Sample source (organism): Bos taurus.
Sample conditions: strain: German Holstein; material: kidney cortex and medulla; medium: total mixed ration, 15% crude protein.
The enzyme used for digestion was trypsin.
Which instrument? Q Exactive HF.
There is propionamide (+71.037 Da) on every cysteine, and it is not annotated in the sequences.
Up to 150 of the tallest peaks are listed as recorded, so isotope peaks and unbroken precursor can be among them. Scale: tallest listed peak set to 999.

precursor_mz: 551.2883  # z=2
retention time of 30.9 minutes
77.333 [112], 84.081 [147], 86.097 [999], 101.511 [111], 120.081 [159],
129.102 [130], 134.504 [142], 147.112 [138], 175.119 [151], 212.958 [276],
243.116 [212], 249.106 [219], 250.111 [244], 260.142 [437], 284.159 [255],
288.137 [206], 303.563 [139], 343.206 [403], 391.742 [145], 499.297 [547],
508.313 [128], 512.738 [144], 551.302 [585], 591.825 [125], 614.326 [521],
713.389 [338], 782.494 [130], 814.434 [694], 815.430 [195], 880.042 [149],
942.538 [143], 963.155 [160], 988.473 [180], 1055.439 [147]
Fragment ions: y1+ 175.119, y3+ 343.206, y5+ 499.297, y6+ 614.326, y7+ 713.389, y8+ 814.434, y9+ 988.473, b2+ 288.137, a2+ 260.142, imm(L/I) 86.097
Ranking: {"ICTVDGVPAR": "99%"}
Modifications: only the fixed ones | Calculated monoisotopic mass: 1100.5648 Da | Bond coverage: 7 of 9 | Species: Bos taurus | Neutral mass: 1100.562 Da